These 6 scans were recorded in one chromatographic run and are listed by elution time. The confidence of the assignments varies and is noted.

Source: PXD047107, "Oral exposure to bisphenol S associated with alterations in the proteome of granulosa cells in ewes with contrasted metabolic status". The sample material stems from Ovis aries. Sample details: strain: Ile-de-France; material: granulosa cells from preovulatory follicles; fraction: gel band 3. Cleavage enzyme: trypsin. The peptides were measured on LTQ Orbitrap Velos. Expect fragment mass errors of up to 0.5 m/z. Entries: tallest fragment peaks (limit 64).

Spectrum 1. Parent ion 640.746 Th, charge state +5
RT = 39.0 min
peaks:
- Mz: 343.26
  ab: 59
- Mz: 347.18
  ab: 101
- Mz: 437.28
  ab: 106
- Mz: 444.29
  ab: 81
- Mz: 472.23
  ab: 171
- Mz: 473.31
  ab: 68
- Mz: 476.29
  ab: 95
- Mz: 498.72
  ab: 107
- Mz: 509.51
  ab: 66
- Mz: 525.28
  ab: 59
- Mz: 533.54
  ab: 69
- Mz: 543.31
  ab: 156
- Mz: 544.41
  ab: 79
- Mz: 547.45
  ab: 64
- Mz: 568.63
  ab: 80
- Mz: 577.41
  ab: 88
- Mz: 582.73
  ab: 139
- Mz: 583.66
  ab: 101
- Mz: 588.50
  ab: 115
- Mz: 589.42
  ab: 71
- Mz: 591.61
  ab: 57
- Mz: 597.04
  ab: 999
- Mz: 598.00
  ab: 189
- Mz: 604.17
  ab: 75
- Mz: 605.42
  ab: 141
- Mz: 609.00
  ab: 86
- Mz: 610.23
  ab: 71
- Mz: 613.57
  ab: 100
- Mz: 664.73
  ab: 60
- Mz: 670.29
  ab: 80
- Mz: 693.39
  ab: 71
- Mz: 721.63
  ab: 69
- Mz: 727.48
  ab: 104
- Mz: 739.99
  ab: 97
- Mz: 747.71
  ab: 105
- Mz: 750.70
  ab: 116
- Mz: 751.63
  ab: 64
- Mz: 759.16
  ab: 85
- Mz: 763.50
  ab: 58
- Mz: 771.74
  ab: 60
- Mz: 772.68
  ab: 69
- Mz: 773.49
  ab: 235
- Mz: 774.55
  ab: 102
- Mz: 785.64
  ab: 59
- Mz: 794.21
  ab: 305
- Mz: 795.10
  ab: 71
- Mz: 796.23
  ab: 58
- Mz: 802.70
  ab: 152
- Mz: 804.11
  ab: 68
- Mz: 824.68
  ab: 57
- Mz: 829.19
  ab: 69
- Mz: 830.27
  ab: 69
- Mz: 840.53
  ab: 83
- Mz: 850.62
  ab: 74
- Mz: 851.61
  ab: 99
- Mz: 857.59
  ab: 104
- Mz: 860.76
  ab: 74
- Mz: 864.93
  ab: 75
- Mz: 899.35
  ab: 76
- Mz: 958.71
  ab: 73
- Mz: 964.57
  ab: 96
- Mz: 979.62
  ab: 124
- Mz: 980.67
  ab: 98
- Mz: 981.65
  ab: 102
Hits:
#1 (+57.02)-REEAPSLRPVPPPISGGGYRPRPVTETAR (prob. 60%)
#2 RE(+57.02)EAPSLRPVPPPISGGGYRPRPVTETAR (prob. 5%)
#3 REE(+57.02)APSLRPVPPPISGGGYRPRPVTETAR (prob. 5%)
Peak annotations, taking the likeliest candidate:
597.04,b10 2+
773.49,y7
472.23,b3
543.31,b4
802.70,y15 2+
498.72,b8 2+
727.48,b6
774.55,y7 13C
347.18,y3
476.29,y4
577.41,y5
759.16,y14 2+
840.53,b7
444.29,a3
473.31,b3 13C
547.45,b9 2+
343.26,b2
525.28,b4-H2O

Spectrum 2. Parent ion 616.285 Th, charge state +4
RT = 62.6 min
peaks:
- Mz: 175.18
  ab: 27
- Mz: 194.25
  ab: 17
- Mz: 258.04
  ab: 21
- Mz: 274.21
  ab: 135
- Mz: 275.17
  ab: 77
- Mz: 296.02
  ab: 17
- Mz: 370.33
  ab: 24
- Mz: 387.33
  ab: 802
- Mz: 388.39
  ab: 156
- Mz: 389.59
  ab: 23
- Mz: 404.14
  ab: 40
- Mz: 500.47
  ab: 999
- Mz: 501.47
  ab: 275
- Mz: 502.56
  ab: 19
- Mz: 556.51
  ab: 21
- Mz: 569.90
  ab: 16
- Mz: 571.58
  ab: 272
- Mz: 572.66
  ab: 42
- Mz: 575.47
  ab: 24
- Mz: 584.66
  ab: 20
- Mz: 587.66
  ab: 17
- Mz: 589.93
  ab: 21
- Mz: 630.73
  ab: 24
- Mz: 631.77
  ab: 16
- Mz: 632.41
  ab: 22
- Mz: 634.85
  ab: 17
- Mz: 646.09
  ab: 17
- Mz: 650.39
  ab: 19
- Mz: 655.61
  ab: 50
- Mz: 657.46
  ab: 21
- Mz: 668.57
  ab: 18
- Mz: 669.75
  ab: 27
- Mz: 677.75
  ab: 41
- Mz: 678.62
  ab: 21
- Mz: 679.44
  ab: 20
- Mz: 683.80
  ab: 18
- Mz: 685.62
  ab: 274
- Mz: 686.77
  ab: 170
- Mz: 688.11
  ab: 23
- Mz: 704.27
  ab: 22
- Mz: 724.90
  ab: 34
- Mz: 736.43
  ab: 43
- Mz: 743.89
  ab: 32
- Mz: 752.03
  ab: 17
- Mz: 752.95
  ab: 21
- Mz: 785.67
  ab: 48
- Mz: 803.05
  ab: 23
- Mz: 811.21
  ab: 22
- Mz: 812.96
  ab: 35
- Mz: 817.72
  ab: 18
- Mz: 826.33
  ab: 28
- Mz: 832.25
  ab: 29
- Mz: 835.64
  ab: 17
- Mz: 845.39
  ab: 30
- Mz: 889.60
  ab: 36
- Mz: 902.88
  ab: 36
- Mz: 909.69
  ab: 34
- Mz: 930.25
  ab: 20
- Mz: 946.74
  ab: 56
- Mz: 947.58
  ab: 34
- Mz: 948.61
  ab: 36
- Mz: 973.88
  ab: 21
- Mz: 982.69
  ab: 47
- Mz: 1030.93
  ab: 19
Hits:
#1 NC(+57.02)ELFEKHGEYGFQNALIVR with a calcium ion in place of two protons (+37.947 Da); the site is not settled (prob. 90%)
Peak annotations:
500.47,y4
387.33,y3
501.47,y4 13C
685.62,y6
571.58,y5
388.39,y3 13C
274.21,y2
655.61,y11 2+
572.66,y5 13C
404.14,b3
889.60,b14 2+
175.18,y1
370.33,y3-NH3

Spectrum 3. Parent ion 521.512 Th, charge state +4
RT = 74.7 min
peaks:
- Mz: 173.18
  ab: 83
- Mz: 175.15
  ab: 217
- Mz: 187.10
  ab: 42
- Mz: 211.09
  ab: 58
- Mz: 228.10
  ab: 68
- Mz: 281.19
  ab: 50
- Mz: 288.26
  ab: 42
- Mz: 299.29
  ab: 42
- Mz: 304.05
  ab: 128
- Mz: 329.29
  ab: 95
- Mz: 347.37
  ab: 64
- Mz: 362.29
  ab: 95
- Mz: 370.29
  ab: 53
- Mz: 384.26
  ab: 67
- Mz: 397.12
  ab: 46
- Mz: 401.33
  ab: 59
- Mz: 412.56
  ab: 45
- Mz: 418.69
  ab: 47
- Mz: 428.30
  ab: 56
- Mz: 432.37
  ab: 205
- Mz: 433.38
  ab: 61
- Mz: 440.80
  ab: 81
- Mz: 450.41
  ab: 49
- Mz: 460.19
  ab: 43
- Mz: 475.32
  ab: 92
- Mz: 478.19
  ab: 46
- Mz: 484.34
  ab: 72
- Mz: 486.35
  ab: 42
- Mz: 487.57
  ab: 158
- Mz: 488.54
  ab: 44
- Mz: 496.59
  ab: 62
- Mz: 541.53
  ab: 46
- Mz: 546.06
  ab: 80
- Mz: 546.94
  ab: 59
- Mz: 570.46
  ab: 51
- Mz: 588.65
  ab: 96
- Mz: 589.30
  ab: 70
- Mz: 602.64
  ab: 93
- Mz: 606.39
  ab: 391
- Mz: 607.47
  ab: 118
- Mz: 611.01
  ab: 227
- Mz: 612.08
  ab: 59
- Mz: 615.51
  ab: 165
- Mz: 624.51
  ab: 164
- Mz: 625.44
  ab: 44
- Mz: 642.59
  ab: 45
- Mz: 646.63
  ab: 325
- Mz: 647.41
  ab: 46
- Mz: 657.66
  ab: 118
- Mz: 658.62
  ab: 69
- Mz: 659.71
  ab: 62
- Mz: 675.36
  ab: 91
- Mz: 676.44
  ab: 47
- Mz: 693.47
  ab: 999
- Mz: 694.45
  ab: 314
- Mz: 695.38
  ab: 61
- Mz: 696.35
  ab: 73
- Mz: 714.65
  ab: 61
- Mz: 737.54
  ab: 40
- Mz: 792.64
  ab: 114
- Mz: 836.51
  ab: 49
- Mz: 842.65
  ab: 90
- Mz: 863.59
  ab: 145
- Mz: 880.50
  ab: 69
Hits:
#1 TAGPSVSELIVQAVSSSKER with a calcium ion in place of two protons (+37.947 Da) (unlocalised) (prob. 90%)
Peak annotations:
693.47,y6
606.39,y5
646.63,b13 2+
694.45,y6 13C
611.01,b12 2+
175.15,y1
432.37,y3
863.59,y8
304.05,y5 2+
607.47,y5 13C
792.64,y7
602.64,y11 2+
675.36,y6-H2O
173.18,b2
440.80,b9 2+
546.06,y10 2+
880.50,b9
433.38,y3 13C

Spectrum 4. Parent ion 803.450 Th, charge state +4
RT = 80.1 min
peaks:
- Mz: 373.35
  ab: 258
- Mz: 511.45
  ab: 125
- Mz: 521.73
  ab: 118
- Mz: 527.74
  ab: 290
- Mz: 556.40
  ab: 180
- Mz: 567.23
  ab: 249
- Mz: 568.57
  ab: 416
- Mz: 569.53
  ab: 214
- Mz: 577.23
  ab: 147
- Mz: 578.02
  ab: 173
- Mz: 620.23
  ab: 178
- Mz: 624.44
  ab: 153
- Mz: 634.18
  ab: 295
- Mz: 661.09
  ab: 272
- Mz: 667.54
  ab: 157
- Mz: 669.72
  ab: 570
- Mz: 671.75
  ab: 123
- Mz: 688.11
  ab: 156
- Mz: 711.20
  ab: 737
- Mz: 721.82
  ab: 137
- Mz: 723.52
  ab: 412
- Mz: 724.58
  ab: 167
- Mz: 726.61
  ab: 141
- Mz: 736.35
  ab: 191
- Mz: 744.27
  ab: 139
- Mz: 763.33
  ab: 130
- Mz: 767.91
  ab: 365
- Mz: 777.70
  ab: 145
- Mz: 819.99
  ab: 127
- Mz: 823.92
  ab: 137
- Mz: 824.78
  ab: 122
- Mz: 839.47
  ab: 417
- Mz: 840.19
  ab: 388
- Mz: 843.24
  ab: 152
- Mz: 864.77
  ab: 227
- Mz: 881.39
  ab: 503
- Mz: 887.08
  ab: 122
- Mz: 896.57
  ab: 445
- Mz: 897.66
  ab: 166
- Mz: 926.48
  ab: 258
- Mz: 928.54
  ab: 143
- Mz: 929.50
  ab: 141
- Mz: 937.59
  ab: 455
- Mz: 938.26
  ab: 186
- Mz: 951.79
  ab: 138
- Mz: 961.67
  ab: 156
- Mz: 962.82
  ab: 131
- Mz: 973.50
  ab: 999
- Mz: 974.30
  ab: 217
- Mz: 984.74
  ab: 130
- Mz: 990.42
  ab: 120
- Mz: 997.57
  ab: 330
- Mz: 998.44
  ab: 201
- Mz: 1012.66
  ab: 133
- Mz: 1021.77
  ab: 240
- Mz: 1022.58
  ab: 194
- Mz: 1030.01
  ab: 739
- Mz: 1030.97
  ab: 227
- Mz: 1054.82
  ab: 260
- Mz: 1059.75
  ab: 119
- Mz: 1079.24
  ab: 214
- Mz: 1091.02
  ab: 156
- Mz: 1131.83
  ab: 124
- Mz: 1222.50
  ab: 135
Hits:
#1 NQQK(+57.02)QLEQVIAINLLPSRDTQYLSLIK (prob. 40%)
#2 (+57.02)-NQQKQLEQVIAINLLPSRDTQYLSLIK (prob. 20%)
#3 NQQKQLE(+57.02)QVIAINLLPSRDTQYLSLIK (prob. 10%)
Peak annotations, taking the likeliest candidate:
973.50,y17 2+
1030.01,y18 2+
711.20,y12 2+ or b18 3+
669.72,b11 2+
881.39,y15 2+
937.59,y16 2+
839.47,b14 2+
767.91,y13 2+
634.18,b10 2+
1054.82,b8
373.35,y3
926.48,b7
864.77,y7
1079.24,y19 2+
556.40,b4

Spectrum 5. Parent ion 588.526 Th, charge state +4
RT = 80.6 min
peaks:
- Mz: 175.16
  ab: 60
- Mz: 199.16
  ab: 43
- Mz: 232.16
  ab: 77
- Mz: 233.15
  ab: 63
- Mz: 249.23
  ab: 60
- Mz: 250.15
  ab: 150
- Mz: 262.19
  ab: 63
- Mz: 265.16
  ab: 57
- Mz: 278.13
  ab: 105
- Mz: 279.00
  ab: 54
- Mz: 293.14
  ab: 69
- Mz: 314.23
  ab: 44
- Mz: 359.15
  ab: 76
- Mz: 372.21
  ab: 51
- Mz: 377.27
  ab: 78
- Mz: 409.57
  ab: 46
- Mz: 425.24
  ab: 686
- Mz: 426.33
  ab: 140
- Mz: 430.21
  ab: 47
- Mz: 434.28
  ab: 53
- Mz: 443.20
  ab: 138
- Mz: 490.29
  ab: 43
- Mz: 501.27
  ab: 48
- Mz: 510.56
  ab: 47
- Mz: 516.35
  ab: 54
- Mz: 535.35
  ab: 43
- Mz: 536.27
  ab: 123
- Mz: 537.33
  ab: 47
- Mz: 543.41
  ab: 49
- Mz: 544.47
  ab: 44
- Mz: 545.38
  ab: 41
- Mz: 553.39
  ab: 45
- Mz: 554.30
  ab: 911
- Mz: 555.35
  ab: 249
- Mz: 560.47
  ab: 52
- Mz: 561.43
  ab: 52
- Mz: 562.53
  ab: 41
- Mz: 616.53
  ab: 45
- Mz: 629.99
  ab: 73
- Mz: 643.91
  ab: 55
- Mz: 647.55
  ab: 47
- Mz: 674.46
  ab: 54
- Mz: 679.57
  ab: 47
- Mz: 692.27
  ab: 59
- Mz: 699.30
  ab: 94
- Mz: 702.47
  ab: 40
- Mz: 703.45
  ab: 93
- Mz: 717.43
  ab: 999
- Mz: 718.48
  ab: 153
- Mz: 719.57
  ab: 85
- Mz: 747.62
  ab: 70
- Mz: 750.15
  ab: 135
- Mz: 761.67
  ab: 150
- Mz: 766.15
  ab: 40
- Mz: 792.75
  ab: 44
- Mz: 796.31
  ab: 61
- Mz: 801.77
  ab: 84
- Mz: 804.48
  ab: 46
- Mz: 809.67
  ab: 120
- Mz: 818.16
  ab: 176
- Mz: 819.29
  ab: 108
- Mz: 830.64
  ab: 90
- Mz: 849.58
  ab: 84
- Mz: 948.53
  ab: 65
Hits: no confident match

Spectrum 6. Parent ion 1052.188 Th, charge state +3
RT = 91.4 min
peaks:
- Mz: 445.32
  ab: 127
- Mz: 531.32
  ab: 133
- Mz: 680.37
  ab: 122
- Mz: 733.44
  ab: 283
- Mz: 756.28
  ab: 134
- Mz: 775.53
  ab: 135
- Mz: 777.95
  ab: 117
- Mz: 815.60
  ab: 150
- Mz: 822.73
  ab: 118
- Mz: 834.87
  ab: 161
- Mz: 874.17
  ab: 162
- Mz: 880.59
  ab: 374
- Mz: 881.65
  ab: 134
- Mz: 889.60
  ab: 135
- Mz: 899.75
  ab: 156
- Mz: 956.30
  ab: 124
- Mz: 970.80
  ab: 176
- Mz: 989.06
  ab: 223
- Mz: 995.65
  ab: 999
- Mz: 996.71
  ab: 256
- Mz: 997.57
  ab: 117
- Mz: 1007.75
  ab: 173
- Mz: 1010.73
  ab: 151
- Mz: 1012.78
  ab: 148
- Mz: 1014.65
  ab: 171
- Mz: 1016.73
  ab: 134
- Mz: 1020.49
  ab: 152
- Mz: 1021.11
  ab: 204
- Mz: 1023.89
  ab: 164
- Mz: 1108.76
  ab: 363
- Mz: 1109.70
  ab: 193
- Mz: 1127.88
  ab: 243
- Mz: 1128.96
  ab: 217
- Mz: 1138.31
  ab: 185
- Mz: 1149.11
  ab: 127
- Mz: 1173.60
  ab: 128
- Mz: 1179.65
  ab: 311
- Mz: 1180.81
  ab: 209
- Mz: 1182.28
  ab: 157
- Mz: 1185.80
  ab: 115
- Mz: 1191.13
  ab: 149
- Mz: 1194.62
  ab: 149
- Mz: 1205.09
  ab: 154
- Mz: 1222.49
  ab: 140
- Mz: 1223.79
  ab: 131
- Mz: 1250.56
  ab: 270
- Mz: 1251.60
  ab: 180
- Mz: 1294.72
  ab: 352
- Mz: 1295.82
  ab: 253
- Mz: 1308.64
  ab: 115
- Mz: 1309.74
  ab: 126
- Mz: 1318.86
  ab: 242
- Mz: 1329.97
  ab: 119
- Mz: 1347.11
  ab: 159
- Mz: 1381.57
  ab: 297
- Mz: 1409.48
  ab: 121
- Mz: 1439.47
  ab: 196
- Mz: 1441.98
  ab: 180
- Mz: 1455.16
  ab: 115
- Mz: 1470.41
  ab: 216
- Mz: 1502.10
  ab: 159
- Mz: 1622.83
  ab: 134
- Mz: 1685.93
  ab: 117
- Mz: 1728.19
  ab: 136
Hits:
#1 GYKIPVIEN(+0.98)LGATLDQFDAIDFSDNEIR (prob. 60%)
#2 GYKIPVIENLGATLDQ(+0.98)FDAIDFSDNEIR (prob. 30%)
Peak annotations, taking the likeliest candidate:
995.65,y8
880.59,y7
1108.76,y9
1294.72,y11
1179.65,y10
733.44,y6
996.71,y8 13C
1295.82,y11 13C
1180.81,y10 13C
1109.70,y9 13C
1138.31,b21 2+
1441.98,y12
899.75,y15 2+
881.65,y7 13C
531.32,y4
445.32,b4-NH3
1185.80,b11